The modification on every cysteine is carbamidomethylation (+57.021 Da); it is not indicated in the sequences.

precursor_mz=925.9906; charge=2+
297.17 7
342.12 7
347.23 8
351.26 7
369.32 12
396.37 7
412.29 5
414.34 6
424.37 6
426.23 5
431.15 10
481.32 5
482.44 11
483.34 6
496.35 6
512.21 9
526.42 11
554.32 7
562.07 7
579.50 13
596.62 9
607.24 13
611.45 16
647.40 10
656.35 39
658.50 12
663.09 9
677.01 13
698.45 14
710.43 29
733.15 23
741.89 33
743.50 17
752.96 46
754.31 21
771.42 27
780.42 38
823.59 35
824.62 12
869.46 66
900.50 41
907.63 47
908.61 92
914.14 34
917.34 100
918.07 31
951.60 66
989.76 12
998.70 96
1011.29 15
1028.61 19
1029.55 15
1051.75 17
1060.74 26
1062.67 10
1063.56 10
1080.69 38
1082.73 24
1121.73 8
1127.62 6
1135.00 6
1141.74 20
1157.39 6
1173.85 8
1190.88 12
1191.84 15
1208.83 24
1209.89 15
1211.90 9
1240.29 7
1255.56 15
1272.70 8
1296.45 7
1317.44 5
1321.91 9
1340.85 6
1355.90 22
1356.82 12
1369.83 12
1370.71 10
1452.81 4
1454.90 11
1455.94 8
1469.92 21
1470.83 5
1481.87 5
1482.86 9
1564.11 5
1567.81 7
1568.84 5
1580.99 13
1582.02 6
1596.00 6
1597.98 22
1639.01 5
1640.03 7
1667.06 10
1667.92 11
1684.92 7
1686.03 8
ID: SR(+10.01)QNFQEQLNNLIAR(+10.01) (prob. 99%)
Mods: a heavy SILAC label on R2 and a heavy SILAC label on R15; Precursor mass error: +0.3 ppm; Share of listed intensity explained: 44%; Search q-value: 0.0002; Source protein: Signal recognition particle receptor FtsY (ftsY, A0A0H3KG31); Residues: 95-109; Taxon: Staphylococcus aureus
Fragment annotation: 351.26 -> y3-H2O+ | 369.32 -> y3+ | 412.29 -> y7++ | 482.44 -> y4+ | 496.35 -> b4+ | 579.50 -> y5-NH3+ | 596.62 -> y5+ | 710.43 -> y6+ | 741.89 -> b12++ | 743.50 -> a6+ | 754.31 -> b6-NH3+ | 771.42 -> b6+ | 823.59 -> y7+ | 824.62 -> y7+ isotope | 900.50 -> b7+ | 917.34 -> p-H2O++ | 951.60 -> y8+ | 1028.61 -> b8+ | 1029.55 -> b8+ isotope | 1062.67 -> y9-H2O+ | 1080.69 -> y9+ | 1141.74 -> b9+ | 1208.83 -> y10+ | 1209.89 -> y10+ isotope | 1255.56 -> b10+ | 1355.90 -> y11+ | 1356.82 -> y11+ isotope | 1369.83 -> b11+ | 1370.71 -> b11+ isotope | 1452.81 -> y12-NH3+ | 1469.92 -> y12+ | 1470.83 -> y12+ isotope | 1482.86 -> b12+ | 1567.81 -> a13+ | 1580.99 -> y13-NH3+ | 1582.02 -> y13-NH3+ isotope | 1596.00 -> b13+ | 1597.98 -> y13+ | 1639.01 -> a14+ | 1667.06 -> b14+ | 1667.92 -> b14+ isotope

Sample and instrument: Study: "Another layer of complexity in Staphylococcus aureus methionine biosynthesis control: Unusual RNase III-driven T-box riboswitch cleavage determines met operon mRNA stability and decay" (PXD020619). Sample origin: Staphylococcus aureus subsp. aureus str. Newman. The study examines how a T-box riboswitch and RNase III/RNase J-mediated RNA decay control the methionine biosynthesis operon metICFE-mdh in Staphylococcus aureus. For proteomics, bacteria grown in chemically defined medium without methionine were given methionine and sampled over time, both for label-free protein quantification and for protein half-life determination by a SILAC-style heavy/light arginine and lysine medium switch. Conditions of this sample: strain: Newman; material: cells; medium: chemically defined medium without methionine; treatment: methionine addition after methionine deprivation; dose: 10 mM methionine. The proteins had been digested by trypsin. Fragment masses are of low resolution, good to about 0.5 m/z.